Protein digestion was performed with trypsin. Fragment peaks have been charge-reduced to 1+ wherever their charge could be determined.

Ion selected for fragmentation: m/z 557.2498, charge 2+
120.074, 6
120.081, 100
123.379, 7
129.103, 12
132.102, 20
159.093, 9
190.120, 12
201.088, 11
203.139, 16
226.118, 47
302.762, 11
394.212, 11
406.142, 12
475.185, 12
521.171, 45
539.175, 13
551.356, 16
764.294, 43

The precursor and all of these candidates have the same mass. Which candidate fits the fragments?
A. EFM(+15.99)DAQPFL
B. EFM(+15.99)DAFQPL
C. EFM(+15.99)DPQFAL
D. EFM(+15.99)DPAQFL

Answer: C

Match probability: 99%
Annotated peaks:
  120.081 imm F
  226.118 internal-PQ
  521.171 b4-H2O
  764.294 b6
  132.102 y1
  203.139 y2
  539.175 b4
  406.142 b3-H2O
  475.185 b4-CH4SO